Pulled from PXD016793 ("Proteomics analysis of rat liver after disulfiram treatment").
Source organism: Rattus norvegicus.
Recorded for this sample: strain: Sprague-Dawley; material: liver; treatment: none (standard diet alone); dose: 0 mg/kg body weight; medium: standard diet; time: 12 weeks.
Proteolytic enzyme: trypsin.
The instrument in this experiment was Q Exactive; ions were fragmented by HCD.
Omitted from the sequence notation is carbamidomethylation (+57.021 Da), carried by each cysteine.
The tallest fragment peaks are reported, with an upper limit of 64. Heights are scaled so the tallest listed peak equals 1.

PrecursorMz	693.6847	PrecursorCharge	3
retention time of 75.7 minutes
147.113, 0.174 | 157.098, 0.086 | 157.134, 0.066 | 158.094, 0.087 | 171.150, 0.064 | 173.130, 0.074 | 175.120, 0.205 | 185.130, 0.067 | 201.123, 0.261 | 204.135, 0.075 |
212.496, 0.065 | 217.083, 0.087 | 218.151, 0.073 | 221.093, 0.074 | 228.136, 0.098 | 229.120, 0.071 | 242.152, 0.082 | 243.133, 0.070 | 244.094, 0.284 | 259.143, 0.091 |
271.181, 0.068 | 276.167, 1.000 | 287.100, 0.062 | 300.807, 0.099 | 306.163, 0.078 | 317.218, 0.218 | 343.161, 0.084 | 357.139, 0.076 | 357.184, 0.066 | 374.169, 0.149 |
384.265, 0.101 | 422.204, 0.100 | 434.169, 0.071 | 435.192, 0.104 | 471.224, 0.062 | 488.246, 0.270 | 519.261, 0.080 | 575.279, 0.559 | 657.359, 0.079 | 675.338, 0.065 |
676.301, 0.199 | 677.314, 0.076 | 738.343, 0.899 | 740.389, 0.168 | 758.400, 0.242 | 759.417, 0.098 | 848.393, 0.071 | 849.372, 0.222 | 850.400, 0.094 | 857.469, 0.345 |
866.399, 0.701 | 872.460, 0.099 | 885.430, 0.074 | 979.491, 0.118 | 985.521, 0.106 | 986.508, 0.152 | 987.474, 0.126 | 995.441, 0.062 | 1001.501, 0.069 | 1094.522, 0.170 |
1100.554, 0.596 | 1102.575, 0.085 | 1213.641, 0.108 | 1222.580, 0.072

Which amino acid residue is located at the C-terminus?
Arginine, R.

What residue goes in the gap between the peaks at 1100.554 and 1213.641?
The distance between the peaks is 113.087, which fits the residue mass of leucine or isoleucine (L/I), 113.084.

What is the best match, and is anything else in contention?
KAAIGDTTVQDIQYSPDTR - near certain

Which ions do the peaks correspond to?
* 157.13 = int. AI-CO
* 158.09 = y1-NH3+
* 173.13 = int. TV-CO
* 175.12 = y1+
* 185.13 = int. AI
* 201.12 = int. TV
* 217.08 = int. DT
* 228.14 = int. VQ
* 229.12 = int. DI
* 242.15 = int. IQ
* 244.09 = int. QD
* 259.14 = y2-NH3+
* 271.18 = b3+
* 276.17 = y2+
* 343.16 = int. VQD
* 374.17 = y3-NH3+
* 384.27 = b4+
* 471.22 = y4-NH3+
* 488.25 = y4+
* 575.28 = y5+
* 657.36 = b7+
* 738.34 = y6+
* 740.39 = b8-H2O+
* 758.40 = b8+
* 848.39 = y15++
* 849.37 = y7-NH3+
* 857.47 = b9+
* 866.40 = y7+
* 979.49 = y8+
* 985.52 = b10+
* 1094.52 = y9+
* 1100.55 = b11+
* 1213.64 = b12+
* 1222.58 = y10+

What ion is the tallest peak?
Ion y2+ is the peak at m/z 276.167: the last 2 residues (TR), charge 1+.

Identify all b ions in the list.
b3, b4, b7, b8, b9, b10, b11 and b12.